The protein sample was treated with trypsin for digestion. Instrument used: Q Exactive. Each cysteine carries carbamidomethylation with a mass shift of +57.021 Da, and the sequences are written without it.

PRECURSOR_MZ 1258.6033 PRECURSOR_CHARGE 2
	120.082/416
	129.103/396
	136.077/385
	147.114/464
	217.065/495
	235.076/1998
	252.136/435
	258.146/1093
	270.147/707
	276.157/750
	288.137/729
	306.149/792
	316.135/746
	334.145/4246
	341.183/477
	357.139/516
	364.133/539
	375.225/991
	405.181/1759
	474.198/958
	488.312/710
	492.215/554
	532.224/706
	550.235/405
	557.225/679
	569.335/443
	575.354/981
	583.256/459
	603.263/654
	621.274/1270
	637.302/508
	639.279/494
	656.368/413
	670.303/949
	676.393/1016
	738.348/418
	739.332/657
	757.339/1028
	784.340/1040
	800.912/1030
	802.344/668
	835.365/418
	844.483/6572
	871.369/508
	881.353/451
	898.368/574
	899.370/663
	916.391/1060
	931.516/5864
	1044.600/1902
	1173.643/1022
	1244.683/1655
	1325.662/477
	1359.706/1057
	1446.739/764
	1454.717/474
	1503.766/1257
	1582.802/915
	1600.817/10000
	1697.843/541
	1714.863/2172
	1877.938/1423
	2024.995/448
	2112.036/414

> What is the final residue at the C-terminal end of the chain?
Lysine (K).

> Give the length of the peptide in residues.
It has 24 residues.

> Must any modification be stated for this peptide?
Yes, modified as follows: oxidation on M1.

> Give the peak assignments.
imm F = 120.082 | y1-H2O = 129.103 | imm Y = 136.077 | y1 = 147.114 | b2-H2O = 217.065 | b2 = 235.076 | y2-H2O = 258.146 | b3-CH4SO = 270.147 | y2 = 276.157 | a3 = 306.149 | b3-H2O = 316.135 | b3 = 334.145 | b4-CH4SO = 341.183 | y3 = 375.225 | b4 = 405.181 | y4 = 488.312 | b5 = 492.215 | internal PGSDAE = 557.225 | internal PATSLV = 569.335 | b6-H2O = 621.274 | b6 = 639.279 | y6 = 676.393 | b7-CH4SO = 738.348 | b7-H2O = 784.340 | y16++ = 800.912 | b7 = 802.344 | y8 = 844.483 | b8-NH3 = 899.370 | b8 = 916.391 | y9 = 931.516 | y10 = 1044.600 | y11 = 1173.643 | y12 = 1244.683 | y13 = 1359.706 | y14 = 1446.739 | y15 = 1503.766 | y16-H2O = 1582.802 | y16 = 1600.817 | y17-NH3 = 1697.843 | y17 = 1714.863 | y18 = 1877.938 | y19 = 2024.995 | y20 = 2112.036

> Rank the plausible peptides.
M(ox)SVASFYNPGSDAEISPATSLVEK [0.99]

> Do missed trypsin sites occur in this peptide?
Missed cleavages: none.

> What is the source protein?
1-aminocyclopropane-1-carboxylate oxidase 2 (ACO2, Q41931), residues 248 to 271 (not unique: other genes encoding it, 2).

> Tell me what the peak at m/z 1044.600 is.
The ion at m/z 1044.600 is y10, corresponding to the last 10 residues (ISPATSLVEK), charge 1+.

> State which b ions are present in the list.
b2, b3, b4, b5, b6, b7 and b8.